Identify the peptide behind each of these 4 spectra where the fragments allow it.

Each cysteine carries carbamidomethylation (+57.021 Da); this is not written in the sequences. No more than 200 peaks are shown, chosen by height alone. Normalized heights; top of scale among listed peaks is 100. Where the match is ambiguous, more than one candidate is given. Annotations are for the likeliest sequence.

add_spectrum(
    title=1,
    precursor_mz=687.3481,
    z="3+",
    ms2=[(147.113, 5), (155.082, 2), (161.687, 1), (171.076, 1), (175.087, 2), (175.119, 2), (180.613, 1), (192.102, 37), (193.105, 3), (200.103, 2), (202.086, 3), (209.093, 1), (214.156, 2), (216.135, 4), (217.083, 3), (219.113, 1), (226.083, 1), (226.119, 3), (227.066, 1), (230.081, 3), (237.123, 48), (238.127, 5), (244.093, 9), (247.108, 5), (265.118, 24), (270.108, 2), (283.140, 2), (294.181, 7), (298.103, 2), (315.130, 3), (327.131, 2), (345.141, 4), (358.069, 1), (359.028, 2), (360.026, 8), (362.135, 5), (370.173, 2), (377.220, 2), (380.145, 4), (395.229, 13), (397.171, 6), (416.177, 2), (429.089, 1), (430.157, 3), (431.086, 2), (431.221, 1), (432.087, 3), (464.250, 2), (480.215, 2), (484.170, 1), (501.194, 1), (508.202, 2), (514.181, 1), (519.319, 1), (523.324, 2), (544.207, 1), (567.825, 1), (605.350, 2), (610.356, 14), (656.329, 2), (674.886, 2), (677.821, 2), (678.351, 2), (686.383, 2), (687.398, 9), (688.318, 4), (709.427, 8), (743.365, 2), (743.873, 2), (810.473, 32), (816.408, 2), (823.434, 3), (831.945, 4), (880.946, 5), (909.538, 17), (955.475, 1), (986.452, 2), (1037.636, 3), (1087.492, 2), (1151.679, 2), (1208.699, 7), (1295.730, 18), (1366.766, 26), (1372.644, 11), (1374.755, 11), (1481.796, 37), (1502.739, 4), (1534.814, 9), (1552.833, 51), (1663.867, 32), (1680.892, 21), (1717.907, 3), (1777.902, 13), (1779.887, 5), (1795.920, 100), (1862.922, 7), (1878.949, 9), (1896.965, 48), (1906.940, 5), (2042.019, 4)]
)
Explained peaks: 147.113 -> y1; 294.181 -> y2; 395.229 -> y3; 523.324 -> y4; 610.356 -> y5; 709.427 -> y6; 810.473 -> y7; 909.538 -> y8; 1037.636 -> y9; 519.319 -> y9^2; 1151.679 -> y10; 1208.699 -> y11; 1295.730 -> y12; 1366.766 -> y13; 1481.796 -> y14; 1552.833 -> y15; 1680.892 -> y16; 1795.920 -> y17; 1896.965 -> y18; 265.118 -> b2; 380.145 -> b3; 508.202 -> b4; 377.220 -> y3-H2O; 567.825 -> y10-NH3^2; 674.886 -> y13-H2O^2; 1534.814 -> y15-H2O; 1663.867 -> y16-NH3; 831.945 -> y16-H2O^2; 1777.902 -> y17-H2O; 1878.949 -> y18-H2O; 247.108 -> b2-H2O; 362.135 -> b3-H2O; 237.123 -> a2; 200.103 -> internal QA; 216.135 -> internal SK; 217.083 -> internal TD; 244.093 -> internal DQ; 315.130 -> internal DQA; 327.131 -> internal TDQ-H2O; 345.141 -> internal TDQ; 416.177 -> internal TDQA; 430.157 -> internal DQAD; 464.250 -> internal SKTF; 238.127 -> a2+i
Best candidate: YTDQADASGNKVTVSKTFK
Assignment confidence: firm
Modifications: none
Molecular formula: C89H142N24O32
Calculated mass: 2059.0222 Da
Source protein: Uncharacterized protein (NVIE_016740, A0A060HS03)
Precursor neutral mass: 2059.022 Da

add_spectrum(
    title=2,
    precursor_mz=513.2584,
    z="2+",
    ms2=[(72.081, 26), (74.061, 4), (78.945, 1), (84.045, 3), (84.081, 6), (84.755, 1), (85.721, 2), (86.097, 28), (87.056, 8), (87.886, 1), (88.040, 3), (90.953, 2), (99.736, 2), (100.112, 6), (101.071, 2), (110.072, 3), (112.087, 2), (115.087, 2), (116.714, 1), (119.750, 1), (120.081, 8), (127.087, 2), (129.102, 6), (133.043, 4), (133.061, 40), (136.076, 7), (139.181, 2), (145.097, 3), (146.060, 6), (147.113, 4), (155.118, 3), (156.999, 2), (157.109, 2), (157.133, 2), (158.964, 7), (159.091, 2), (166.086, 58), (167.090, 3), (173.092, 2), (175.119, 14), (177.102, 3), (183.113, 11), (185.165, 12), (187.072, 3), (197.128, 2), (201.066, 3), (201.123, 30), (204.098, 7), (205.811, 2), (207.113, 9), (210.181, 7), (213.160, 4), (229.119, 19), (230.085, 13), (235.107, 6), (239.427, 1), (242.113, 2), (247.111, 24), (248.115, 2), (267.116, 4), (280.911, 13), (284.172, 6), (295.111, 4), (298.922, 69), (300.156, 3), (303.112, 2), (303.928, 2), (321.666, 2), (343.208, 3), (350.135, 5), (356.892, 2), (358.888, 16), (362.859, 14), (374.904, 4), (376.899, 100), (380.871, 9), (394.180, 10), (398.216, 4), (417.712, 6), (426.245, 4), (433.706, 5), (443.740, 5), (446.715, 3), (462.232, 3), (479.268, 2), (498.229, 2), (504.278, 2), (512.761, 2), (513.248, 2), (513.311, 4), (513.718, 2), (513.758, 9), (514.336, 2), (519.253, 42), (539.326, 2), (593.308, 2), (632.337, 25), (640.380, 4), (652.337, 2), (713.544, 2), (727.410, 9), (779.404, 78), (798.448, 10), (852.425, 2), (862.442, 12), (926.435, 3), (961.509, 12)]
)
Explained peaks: 175.119 -> y1; 462.232 -> y4; 519.253 -> y5; 632.337 -> y6; 779.404 -> y7; 926.435 -> y8; 247.111 -> b2; 394.180 -> b3; 157.109 -> y1-H2O; 862.442 -> y8-CH4SO; 183.113 -> b2-CH4SO; 72.081 -> imm. V; 74.061 -> imm. T; 84.045 -> imm. E-H2O; 86.097 -> imm. L/I; 112.087 -> imm. R-NH3; 120.081 -> imm. F; 248.115 -> b2+i
Best candidate: VM[Oxidation]FIGTGER
Assignment confidence: firm
Modifications: oxidation on M2
Molecular formula: C44H72N12O14S
Calculated mass: 1024.5012 Da
Source protein: Signal recognition particle 54 kDa protein (srp54, A0A060HKW9)
Precursor neutral mass: 1024.502 Da

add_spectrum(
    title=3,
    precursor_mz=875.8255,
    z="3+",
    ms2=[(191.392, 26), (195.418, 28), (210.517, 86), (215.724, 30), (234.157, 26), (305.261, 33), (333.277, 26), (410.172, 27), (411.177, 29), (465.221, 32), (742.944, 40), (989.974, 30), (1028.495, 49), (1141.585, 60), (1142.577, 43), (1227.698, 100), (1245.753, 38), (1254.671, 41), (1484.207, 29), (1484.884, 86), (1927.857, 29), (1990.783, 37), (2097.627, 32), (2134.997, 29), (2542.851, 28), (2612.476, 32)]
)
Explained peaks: 1245.753 -> y11; 1484.884 -> y14; 742.944 -> y14^2; 465.221 -> b9^2; 1028.495 -> b10; 1141.585 -> b11
Best candidate: TKENGGNVEVIPAANADILALFLKK
Assignment confidence: tentative
Precursor neutral mass: 2624.455 Da

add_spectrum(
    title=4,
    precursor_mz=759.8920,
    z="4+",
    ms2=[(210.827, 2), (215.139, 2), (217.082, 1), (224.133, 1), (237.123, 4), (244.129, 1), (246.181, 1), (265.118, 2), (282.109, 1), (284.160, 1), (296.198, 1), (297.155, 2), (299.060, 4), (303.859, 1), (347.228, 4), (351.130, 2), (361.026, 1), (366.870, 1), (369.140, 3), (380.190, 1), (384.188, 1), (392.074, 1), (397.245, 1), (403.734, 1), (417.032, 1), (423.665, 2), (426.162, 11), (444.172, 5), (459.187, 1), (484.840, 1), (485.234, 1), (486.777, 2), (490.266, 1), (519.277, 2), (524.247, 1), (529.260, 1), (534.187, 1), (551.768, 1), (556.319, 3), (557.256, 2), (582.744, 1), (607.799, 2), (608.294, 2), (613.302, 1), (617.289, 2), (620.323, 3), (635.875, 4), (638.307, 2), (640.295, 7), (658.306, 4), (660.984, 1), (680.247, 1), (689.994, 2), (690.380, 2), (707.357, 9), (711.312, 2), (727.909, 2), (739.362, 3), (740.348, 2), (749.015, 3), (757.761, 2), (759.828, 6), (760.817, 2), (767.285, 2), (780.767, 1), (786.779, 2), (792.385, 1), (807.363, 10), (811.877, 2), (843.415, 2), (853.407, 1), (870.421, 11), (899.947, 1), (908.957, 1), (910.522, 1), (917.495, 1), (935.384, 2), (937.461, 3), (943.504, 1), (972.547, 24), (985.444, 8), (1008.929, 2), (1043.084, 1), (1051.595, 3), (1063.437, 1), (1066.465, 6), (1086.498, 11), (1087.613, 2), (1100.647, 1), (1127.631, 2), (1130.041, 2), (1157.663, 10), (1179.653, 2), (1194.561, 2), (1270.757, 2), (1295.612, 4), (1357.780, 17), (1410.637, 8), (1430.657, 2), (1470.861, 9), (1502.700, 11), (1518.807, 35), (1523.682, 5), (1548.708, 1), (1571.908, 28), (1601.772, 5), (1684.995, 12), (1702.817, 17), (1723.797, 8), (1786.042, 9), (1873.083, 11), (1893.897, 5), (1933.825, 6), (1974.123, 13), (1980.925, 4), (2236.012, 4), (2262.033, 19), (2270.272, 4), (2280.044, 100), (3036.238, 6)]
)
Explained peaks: 490.266 -> y4; 690.380 -> y6; 972.547 -> y9; 486.777 -> y9^2; 1100.647 -> y10; 1157.663 -> y11; 1270.757 -> y12; 635.875 -> y12^2; 1357.780 -> y13; 1470.861 -> y14; 1571.908 -> y15; 1684.995 -> y16; 1786.042 -> y17; 1873.083 -> y18; 1974.123 -> y19; 1051.595 -> y20^2; 2270.272 -> y22; 265.118 -> b2; 680.247 -> b6; 767.285 -> b7; 1063.437 -> b10; 1043.084 -> y20-NH3^2; 534.187 -> b5-NH3; 237.123 -> a2; 297.155 -> internal PAQ; 384.188 -> internal SPAQ; 485.234 -> internal PAQTS
Best candidate: YTDNGESPAQTSTITISIGKPGKSIEVSR
Assignment confidence: firm
Modifications: none
Molecular formula: C129H214N36O48
Calculated mass: 3035.5411 Da
Source protein: Uncharacterized protein (NVIE_016740, A0A060HS03)
Precursor neutral mass: 3035.539 Da

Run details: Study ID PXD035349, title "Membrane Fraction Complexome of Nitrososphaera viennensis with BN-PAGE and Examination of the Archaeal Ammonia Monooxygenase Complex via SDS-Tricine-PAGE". Material from Nitrososphaera viennensis EN76 was analysed. The enzyme used for digestion was trypsin. The instrument in this experiment was Q Exactive HF. Processing: isotope clusters collapsed and converted to charge 1; other peaks left as measured.